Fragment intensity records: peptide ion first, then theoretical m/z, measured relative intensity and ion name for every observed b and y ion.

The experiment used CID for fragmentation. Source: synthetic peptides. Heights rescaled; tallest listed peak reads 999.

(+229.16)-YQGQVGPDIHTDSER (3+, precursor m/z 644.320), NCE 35
304.162, 30 [y(2)]
372.667, 210 [y(6) 2+]
391.194, 430 [y(3)]
393.234, 120 [b(1)]
429.209, 450 [y(7) 2+]
486.723, 60 [y(8) 2+]
506.221, 230 [y(4)]
521.292, 230 [b(2)]
535.249, 330 [y(9) 2+]
563.760, 859 [y(10) 2+]
578.314, 220 [b(3)]
607.268, 909 [y(5)]
613.294, 390 [y(11) 2+]
662.846, 270 [b(10) 2+]
677.323, 30 [y(12) 2+]
705.834, 80 [y(13) 2+]
706.372, 999 [b(4)]
713.370, 130 [b(11) 2+]
744.327, 809 [y(6)]
769.863, 50 [y(14) 2+]
770.883, 430 [b(12) 2+]
805.441, 839 [b(5)]
814.399, 60 [b(13) 2+]
857.411, 280 [y(7)]
862.462, 599 [b(6)]
878.921, 330 [b(14) 2+]
959.515, 10 [b(7)]
972.438, 100 [y(8)]
1069.491, 280 [y(9)]
1074.542, 579 [b(8)]
1126.512, 280 [y(10)]
1187.626, 210 [b(9)]
1225.581, 40 [y(11)]

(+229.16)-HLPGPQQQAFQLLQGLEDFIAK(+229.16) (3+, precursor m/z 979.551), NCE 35
367.229, 50 [b(1)]
376.276, 210 [y(1)]
447.313, 360 [y(2)]
480.313, 140 [b(2)]
494.282, 20 [b(7) 2+]
558.312, 80 [b(8) 2+]
560.397, 210 [y(3)]
561.324, 40 [y(8) 2+]
593.830, 130 [b(9) 2+]
625.353, 50 [y(9) 2+]
634.387, 30 [b(4)]
667.364, 130 [b(10) 2+]
707.465, 250 [y(4)]
731.440, 310 [b(5)]
738.437, 20 [y(11) 2+]
787.936, 889 [b(12) 2+]
802.466, 20 [y(12) 2+]
822.492, 300 [y(5)]
844.478, 699 [b(13) 2+]
859.499, 50 [b(6)]
876.001, 30 [y(13) 2+]
908.507, 639 [b(14) 2+]
911.519, 10 [y(14) 2+]
937.018, 599 [b(15) 2+]
951.535, 400 [y(6)]
987.557, 20 [b(7)]
993.560, 160 [b(16) 2+]
1058.081, 240 [b(17) 2+]
1064.619, 140 [y(7)]
1103.607, 50 [y(17) 2+]
1115.616, 490 [b(8)]
1121.640, 669 [y(8)]
1152.134, 10 [y(18) 2+]
1180.644, 50 [y(19) 2+]
1186.653, 50 [b(9)]
1189.129, 519 [b(19) 2+]
1229.171, 130 [y(20) 2+]
1245.671, 999 [b(20) 2+]
1249.699, 220 [y(9)]
1281.189, 689 [b(21) 2+]
1285.713, 40 [y(21) 2+]
1333.721, 50 [b(10)]
1362.783, 150 [y(10)]
1461.780, 60 [b(11)]
1475.867, 50 [y(11)]
1574.864, 40 [b(12)]
1603.926, 20 [y(12)]
1687.948, 30 [b(13)]
1750.994, 20 [y(13)]

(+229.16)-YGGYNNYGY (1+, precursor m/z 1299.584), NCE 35
393.234, 70 [b(1)]
450.255, 80 [b(2)]
507.276, 90 [b(3)]
670.340, 190 [b(4)]
784.383, 340 [b(5)]
898.426, 759 [b(6)]
907.358, 30 [y(8)]
1061.489, 999 [b(7)]
1118.510, 619 [b(8)]

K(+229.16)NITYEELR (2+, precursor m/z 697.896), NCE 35
288.203, 639 [y(2)]
343.724, 10 [b(4) 2+]
417.246, 240 [y(3)]
425.255, 20 [b(5) 2+]
462.245, 70 [y(7) 2+]
472.308, 220 [b(2)]
489.777, 30 [b(6) 2+]
546.288, 50 [y(4)]
554.298, 60 [b(7) 2+]
585.392, 200 [b(3)]
610.840, 30 [b(8) 2+]
686.440, 200 [b(4)]
709.352, 60 [y(5)]
810.399, 120 [y(6)]
849.503, 220 [b(5)]
923.483, 90 [y(7)]
978.546, 559 [b(6)]
1037.526, 30 [y(8)]
1107.588, 999 [b(7)]
1220.672, 300 [b(8)]

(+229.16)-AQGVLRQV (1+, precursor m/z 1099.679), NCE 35
402.246, 40 [y(3)]
429.266, 190 [b(2)]
486.287, 270 [b(3)]
515.330, 40 [y(4)]
585.356, 629 [b(4)]
614.398, 20 [y(5)]
671.420, 130 [y(6)]
698.440, 549 [b(5)]
799.478, 90 [y(7)]
854.541, 999 [b(6)]
982.600, 460 [b(7)]

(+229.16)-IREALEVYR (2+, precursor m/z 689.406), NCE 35
338.182, 60 [y(2)]
343.254, 80 [b(1)]
406.763, 30 [b(5) 2+]
437.251, 999 [y(3)]
471.285, 200 [b(6) 2+]
499.355, 210 [b(2)]
518.283, 60 [y(8) 2+]
520.819, 220 [b(7) 2+]
566.293, 90 [y(4)]
602.350, 440 [b(8) 2+]
628.398, 180 [b(3)]
679.377, 40 [y(5)]
699.435, 50 [b(4)]
750.414, 300 [y(6)]
812.519, 100 [b(5)]
879.457, 270 [y(7)]
941.562, 969 [b(6)]
1035.558, 30 [y(8)]
1040.630, 190 [b(7)]
1203.693, 659 [b(8)]

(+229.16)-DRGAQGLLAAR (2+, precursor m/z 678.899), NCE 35
246.156, 10 [y(2)]
317.193, 20 [y(3)]
345.197, 110 [b(1)]
407.722, 20 [b(6) 2+]
430.277, 20 [y(4)]
464.264, 50 [b(7) 2+]
501.298, 80 [b(2)]
506.804, 999 [y(10) 2+]
520.806, 190 [b(8) 2+]
543.361, 20 [y(5)]
556.325, 230 [b(9) 2+]
558.320, 20 [b(3)]
591.843, 200 [b(10) 2+]
600.383, 140 [y(6)]
629.357, 40 [b(4)]
728.441, 30 [y(7)]
757.415, 40 [b(5)]
799.478, 40 [y(8)]
814.437, 20 [b(6)]
856.500, 230 [y(9)]
927.521, 50 [b(7)]
1012.601, 90 [y(10)]
1040.605, 50 [b(8)]
1111.642, 50 [b(9)]
1182.679, 220 [b(10)]

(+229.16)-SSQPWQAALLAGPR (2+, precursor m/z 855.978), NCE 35
317.202, 80 [b(1)]
329.193, 40 [y(3)]
400.230, 50 [y(4)]
404.234, 110 [b(2)]
513.314, 60 [y(5)]
532.293, 450 [b(3)]
590.335, 10 [y(11) 2+]
626.398, 60 [y(6)]
629.346, 30 [b(4)]
697.436, 110 [y(7)]
768.473, 150 [y(8)]
815.425, 90 [b(5)]
896.531, 100 [y(9)]
943.484, 110 [b(6)]
1014.521, 80 [b(7)]
1082.611, 80 [y(10)]
1085.558, 110 [b(8)]
1179.663, 999 [y(11)]
1198.642, 120 [b(9)]
1307.722, 80 [y(12)]
1311.726, 100 [b(10)]
1382.763, 100 [b(11)]
1394.754, 150 [y(13)]
1439.784, 40 [b(12)]
1536.837, 30 [b(13)]